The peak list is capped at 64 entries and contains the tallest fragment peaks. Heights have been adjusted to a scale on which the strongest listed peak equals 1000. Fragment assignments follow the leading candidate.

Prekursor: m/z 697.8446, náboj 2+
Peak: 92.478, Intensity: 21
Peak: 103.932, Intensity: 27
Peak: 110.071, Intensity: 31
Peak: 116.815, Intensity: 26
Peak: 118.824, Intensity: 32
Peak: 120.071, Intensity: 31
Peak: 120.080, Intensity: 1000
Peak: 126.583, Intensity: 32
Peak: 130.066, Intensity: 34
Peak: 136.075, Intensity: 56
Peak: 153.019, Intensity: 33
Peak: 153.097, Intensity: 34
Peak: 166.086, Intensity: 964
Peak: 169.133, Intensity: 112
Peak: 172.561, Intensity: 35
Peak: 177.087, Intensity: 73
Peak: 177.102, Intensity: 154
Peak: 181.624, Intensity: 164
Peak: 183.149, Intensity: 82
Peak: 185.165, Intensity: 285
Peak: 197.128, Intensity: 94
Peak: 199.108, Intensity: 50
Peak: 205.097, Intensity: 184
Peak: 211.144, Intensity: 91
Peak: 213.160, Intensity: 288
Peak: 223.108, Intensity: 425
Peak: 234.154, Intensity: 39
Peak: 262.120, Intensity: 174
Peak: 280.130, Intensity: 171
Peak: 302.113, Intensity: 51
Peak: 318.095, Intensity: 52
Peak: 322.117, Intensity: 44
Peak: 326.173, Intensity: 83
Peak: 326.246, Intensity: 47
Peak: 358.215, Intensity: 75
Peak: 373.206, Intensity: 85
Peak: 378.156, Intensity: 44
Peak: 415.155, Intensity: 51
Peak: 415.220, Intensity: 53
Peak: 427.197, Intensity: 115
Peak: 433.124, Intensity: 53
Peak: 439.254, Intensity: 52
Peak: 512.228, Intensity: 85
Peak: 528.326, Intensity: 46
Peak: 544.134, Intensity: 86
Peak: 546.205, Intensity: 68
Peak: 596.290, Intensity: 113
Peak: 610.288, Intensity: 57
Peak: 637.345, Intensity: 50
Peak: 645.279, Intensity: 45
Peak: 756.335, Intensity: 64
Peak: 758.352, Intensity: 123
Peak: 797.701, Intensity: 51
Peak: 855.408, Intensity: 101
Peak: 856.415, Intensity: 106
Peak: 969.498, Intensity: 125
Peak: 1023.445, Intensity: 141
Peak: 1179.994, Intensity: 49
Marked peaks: y1 (166.086) | y2 (223.108) | y3 (280.130) | y4 (427.197) | b2 (213.160) | b3 (326.246) | b7 (758.352) | b8 (855.408) | y2-H2O (205.097) | y3-H2O (262.120) | a2 (185.165) | internal PL-CO (183.149) | internal PL (211.144) | internal DSD (318.095) | internal DPL (326.173) | internal PLF (358.215) | internal VLDS (415.220) | F immonium (120.080) | b8+i (856.415)
Match: IVLDSDDPLFGGF
Certainty: confident, 99%
Error: -1.4 ppm
Matched intensity: 64%
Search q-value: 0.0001
Cleavage: one end was not made by the enzyme
Order not shown by the fragments: I1-V2, D4-D7

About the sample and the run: Species sampled: Arabidopsis thaliana. Sample details: genotype: DCS1 overexpression (YFP tag); treatment: immunoprecipitation bait DCS1 (YFP tag). Cleavage enzyme: trypsin. Instrument: Orbitrap Fusion, HCD.